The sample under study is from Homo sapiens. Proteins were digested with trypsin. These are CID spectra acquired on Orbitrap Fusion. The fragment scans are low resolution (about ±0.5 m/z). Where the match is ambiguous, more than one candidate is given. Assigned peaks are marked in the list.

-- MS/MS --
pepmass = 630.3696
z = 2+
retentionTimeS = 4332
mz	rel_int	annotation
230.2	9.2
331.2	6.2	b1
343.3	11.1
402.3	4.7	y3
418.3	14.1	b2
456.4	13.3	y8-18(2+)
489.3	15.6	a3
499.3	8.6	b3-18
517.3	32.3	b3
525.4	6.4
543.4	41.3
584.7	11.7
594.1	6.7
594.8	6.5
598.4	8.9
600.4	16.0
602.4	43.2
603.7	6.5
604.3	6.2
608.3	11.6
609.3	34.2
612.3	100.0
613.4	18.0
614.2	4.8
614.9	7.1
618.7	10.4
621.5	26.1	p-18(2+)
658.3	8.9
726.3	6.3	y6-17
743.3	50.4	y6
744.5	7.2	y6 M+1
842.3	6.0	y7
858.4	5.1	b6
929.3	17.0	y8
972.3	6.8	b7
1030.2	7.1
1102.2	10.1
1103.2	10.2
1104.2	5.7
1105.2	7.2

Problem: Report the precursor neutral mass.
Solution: 1258.725 Da = 2 × (m/z − 1.00728).

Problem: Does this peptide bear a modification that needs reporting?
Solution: Yep: a TMT 6/10/11-plex tag on the N-terminus.

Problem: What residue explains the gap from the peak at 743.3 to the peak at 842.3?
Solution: Gap 99.0: valine (V), residue mass 99.1.

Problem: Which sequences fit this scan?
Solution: [TMT6plex]-TSVPPFNLR
ID confidence: high, 99%

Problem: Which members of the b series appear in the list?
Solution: b1, b2, b3, b6 and b7.